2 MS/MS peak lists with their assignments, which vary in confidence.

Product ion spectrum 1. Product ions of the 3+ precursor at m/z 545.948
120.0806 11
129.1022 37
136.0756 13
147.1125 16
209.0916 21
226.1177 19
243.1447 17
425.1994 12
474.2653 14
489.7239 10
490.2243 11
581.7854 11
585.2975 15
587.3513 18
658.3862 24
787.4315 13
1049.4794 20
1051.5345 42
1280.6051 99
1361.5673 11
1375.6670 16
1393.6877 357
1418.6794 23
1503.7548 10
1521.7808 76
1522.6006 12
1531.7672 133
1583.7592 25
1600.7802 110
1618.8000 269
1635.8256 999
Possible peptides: no reliable match

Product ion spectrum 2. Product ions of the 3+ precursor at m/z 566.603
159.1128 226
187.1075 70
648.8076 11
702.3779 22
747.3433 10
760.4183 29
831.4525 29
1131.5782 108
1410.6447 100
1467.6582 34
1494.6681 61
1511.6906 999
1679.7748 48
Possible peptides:
1. SVTNEDVTQEQLGGAK plus a sodium ion in place of a proton (+21.982 Da), site not determined | 40%
Peaks accounted for: 702.3779 y7, 648.8076 y12(2+), 1410.6447 y13, 1511.6906 y14, 187.1075 b2, 1494.6681 y14-17, 747.3433 y14-18(2+), 159.1128 a2

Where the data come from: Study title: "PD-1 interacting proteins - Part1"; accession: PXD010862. The biological material was derived from Mus musculus. Short-term expanded CD4+ T cells were lysed in n-dodecyl-β-maltoside buffer. Affinity purification was on Strep-Tactin beads with D-biotin elution, then tryptic digestion. Analysis was on an Orbitrap Fusion Lumos using DDA HCD for the spectral library and SWATH-MS for quantification. Digestion was done with trypsin. MS used: Orbitrap Fusion Lumos. Multiply charged fragments may be listed at their singly charged m/z, since the data were charge-deconvoluted.